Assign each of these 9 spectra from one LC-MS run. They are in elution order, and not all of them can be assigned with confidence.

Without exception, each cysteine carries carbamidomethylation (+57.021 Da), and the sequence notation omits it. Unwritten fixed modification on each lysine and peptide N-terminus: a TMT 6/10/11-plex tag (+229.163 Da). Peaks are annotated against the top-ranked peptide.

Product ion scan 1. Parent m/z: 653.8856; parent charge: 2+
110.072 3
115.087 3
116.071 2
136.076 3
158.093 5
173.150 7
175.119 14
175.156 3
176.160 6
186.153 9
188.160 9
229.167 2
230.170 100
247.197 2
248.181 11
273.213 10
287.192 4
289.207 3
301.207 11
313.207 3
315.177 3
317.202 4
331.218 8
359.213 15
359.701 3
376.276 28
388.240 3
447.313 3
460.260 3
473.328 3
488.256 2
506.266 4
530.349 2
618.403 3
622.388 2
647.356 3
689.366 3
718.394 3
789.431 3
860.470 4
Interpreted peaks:
y1	376.276
y2	447.313
b1	331.218
b2	388.240
intact tag	230.170
Sequence: TGTEEIAK, probability 40%; alternatively ATGTELEK, probability 20%
The fragments do not clearly separate these candidates.
Observed mass: 1305.757 Da

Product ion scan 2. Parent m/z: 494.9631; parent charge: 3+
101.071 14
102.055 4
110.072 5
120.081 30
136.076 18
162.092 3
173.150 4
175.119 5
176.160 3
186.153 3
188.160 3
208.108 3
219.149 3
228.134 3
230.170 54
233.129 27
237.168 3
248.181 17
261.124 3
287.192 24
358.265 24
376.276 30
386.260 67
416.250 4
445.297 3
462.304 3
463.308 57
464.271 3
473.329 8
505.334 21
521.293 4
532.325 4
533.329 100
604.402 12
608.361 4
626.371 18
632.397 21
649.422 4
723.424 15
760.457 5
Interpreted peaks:
y1	376.276
y2	463.308
y3	626.371
y4	723.424
b1	287.192
b2	386.260
b3	533.329
b4	632.397
b5	760.457
y2-18	445.297
y3-18	608.361
a2	358.265
a3	505.334
a4	604.402
internal VQ	228.134
internal PY-28	233.129
internal PY	261.124
imm Q	101.071
imm F	120.081
imm Y	136.076
intact tag	230.170
Sequence: GVFVQPYSK, probability 99%
Mass error: +1.8 ppm; Intensity explained: 86%; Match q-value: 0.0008; Organism: Emiliania huxleyi; Observed mass: 1481.867 Da

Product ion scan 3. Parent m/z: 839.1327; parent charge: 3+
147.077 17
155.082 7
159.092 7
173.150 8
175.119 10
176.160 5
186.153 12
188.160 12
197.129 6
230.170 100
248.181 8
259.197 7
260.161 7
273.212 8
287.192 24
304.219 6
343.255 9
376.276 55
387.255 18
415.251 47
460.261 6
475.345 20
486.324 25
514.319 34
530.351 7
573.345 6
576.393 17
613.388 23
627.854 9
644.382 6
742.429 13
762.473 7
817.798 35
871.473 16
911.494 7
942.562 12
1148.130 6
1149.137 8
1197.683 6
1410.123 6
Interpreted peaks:
y1	376.276
y2	475.345
y3	576.393
y4	762.473
b1	287.192
b2	415.251
b3	514.319
b4	613.388
b5	742.429
b6	871.473
b9(2+)	627.854
y6-64	942.562
y9-64	1197.683
a1	259.197
a2	387.255
a3	486.324
precursor-64(3+)	817.798
internal PG	155.082
imm W	159.092
intact tag	230.170
Sequence: GQVVEEINRPGTPM[Oxidation]WTVK, probability 99%
Mass error: +3.7 ppm; Intensity explained: 75%; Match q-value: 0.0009; Organism: Emiliania huxleyi; Observed mass: 2514.376 Da

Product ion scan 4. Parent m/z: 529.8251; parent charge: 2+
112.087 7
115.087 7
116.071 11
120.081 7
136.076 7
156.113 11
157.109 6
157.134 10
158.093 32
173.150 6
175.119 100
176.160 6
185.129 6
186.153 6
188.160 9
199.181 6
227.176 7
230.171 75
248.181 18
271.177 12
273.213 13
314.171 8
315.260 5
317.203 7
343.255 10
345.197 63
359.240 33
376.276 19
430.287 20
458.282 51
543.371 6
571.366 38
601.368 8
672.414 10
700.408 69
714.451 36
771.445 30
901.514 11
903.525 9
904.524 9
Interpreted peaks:
y1	175.119
y3	359.240
y5	601.368
y6	714.451
b1	345.197
b2	458.282
b3	571.366
b4	700.408
b5	771.445
y1-18	157.109
y1-17	158.093
y2-17	271.177
a1	317.203
a2	430.287
a3	543.371
a4	672.414
internal AL-28	157.134
internal AL	185.129
internal IL-28	199.181
internal IL	227.176
internal LEA	314.171
imm R-17	112.087
intact tag	230.171
Sequence: DILEALR, probability 95%
Mass error: +2.1 ppm; Intensity explained: 79%; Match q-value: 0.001; Observed mass: 1057.636 Da

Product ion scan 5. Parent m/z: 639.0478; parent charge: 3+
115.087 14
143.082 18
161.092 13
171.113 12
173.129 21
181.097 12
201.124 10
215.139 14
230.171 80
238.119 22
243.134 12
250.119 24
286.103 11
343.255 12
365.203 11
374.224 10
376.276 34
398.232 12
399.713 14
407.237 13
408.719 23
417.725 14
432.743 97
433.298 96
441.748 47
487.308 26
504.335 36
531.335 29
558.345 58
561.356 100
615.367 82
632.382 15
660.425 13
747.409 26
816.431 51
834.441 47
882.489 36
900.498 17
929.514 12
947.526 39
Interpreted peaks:
y1	376.276
y2	433.298
y3	504.335
y4	561.356
y5	660.425
b2	374.224
b3	487.308
b4	558.345
b5	615.367
b8	900.498
b8-18	882.489
internal SL-28	173.129
internal SL	201.124
internal IE-28	215.139
internal IE	243.134
intact tag	230.171
Sequence: GSLAGPTSIELVGAGK, probability 99%
Mass error: +1.3 ppm; Intensity explained: 52%; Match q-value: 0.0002; Observed mass: 1914.122 Da

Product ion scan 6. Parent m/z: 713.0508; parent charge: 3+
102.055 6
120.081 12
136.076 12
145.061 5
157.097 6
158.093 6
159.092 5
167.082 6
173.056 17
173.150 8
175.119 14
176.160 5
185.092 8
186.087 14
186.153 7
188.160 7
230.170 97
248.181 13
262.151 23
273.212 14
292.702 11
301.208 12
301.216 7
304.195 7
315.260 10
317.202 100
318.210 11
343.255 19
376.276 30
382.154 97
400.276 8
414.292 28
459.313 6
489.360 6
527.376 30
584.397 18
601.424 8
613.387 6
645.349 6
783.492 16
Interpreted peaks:
y1	175.119
y2	262.151
b1	343.255
b2	414.292
b3	527.376
b4	584.397
b6	783.492
y1-17	158.093
a1	315.260
imm E	102.055
imm Y	136.076
intact tag	230.170
Sequence: IALGQAVPSSTETLYDSR, probability 90%
Mass error: +1.9 ppm; Intensity explained: 39%; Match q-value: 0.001; Organism: Emiliania huxleyi; Observed mass: 2136.131 Da

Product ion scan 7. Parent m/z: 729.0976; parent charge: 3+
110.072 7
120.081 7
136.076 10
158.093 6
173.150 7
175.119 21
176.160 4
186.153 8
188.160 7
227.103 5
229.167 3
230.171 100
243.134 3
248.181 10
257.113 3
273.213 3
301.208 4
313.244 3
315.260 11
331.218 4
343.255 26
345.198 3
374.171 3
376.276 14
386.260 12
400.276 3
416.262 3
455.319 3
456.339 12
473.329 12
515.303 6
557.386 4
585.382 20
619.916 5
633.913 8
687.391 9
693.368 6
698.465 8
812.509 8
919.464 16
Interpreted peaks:
y1	175.119
y6	693.368
y8	919.464
y10(2+)	687.391
b1	343.255
b2	456.339
b3	585.382
b4	698.465
b5	812.509
b7(2+)	633.913
y1-17	158.093
a1	315.260
a3	557.386
internal PEF	374.171
imm F	120.081
intact tag	230.171
Sequence: LLELNPKPEFAQTAR, probability 99%
Mass error: +1.7 ppm; Intensity explained: 65%; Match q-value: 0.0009; Organism: Emiliania huxleyi; Observed mass: 2184.271 Da

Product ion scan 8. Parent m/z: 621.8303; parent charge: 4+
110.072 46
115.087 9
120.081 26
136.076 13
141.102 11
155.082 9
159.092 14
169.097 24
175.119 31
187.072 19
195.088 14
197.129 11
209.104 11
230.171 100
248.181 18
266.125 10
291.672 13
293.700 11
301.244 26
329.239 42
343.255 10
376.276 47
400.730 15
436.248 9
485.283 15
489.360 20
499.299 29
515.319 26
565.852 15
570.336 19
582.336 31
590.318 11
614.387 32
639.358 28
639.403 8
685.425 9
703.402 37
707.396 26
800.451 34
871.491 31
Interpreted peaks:
y1	175.119
y5	499.299
y6	570.336
y7	707.396
b1	329.239
b2	515.319
b3	614.387
b4	685.425
b5	800.451
b6	871.491
a1	301.244
internal GHA	266.125
imm H	110.072
imm W	159.092
intact tag	230.171
Sequence: VWVADAAAAEGHALADHAGPLGR, probability 90%
Mass error: +1.9 ppm; Intensity explained: 52%; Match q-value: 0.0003; Observed mass: 2483.292 Da

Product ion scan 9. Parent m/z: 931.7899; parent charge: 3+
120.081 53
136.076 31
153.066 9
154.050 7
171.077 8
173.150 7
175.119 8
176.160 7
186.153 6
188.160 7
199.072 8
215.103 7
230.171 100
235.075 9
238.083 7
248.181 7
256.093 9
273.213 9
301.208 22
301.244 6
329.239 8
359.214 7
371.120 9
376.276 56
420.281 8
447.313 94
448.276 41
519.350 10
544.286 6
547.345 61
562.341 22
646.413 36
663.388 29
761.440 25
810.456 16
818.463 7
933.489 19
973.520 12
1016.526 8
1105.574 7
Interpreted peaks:
y1	376.276
y2	447.313
y3	562.341
y4	663.388
y5	810.456
y6	973.520
b1	301.208
b2	448.276
b3	547.345
b4	646.413
b5	761.440
b6	818.463
b7	933.489
b9	1105.574
b8-18	1016.526
a1	273.213
a2	420.281
a3	519.350
internal VD	215.103
internal SM[Oxidation]	235.075
imm F	120.081
imm Y	136.076
intact tag	230.171
Sequence: AFVVDGDTAFSM[Oxidation]GNYYFTDAK, probability 99%
Mass error: +2.5 ppm; Intensity explained: 84%; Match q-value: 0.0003; Observed mass: 2792.348 Da

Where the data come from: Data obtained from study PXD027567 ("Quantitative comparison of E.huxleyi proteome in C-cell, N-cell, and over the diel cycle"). The analysed material came from Emiliania huxleyi. The protease used was trypsin. Note that the data were acquired on Q Exactive HF with HCD fragmentation.